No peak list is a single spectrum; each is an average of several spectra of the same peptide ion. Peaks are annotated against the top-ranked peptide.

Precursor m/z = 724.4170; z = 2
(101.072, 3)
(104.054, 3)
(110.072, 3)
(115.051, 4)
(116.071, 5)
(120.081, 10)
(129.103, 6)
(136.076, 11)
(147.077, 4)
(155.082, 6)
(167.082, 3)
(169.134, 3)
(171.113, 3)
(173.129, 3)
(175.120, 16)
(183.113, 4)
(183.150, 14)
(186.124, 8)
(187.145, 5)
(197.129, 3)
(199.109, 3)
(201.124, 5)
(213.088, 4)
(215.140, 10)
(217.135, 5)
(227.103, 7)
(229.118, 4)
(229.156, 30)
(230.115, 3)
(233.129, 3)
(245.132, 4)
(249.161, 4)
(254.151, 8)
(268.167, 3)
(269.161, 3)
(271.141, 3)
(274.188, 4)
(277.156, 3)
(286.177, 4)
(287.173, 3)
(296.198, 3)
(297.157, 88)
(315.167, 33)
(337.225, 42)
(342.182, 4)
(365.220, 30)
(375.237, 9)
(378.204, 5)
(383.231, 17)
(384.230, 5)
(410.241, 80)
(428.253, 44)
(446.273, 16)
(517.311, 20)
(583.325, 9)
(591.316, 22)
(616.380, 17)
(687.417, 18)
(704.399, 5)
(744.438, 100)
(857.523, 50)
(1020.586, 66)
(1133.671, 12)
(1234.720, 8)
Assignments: b1 = 115.051; Imm-Y = 136.076; int LG = 171.113; int VT-CO = 173.129; y1 = 175.120; int VT-H2O = 183.113; a2 = 186.124; int TL-CO = 187.145; int TL-H2O = 197.129; int VT = 201.124; int TL = 215.140; int LY-CO = 249.161; y2 = 274.188; int LY = 277.156; a3 = 287.173; b3-H2O = 297.157; b3 = 315.167; y3 = 375.237; int TLY = 378.204; b4-H2O = 410.241; b4 = 428.253; y4 = 446.273; y5 = 517.311; b5 = 591.316; y6 = 616.380; y7 = 687.417; b6 = 704.399; y8 = 744.438; y9 = 857.523; y10 = 1020.586; y11 = 1133.671; y12 = 1234.720
Best match: (carb)-AVTLYLGAVAATVR
Match confidence: 99%
Elemental formula: C65H110N18O19
Calculated mass: 1446.8195 Da
Backbone bonds with an ion: 13 of 13
Source protein: Small ribosomal subunit protein uS2 (rpsB, P0A7V0)
Protein positions: 209-222
Taxon: Escherichia coli
Order not fixed by the main ion series: none

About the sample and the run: Taxon: Escherichia coli. Fragment ions were generated by HCD.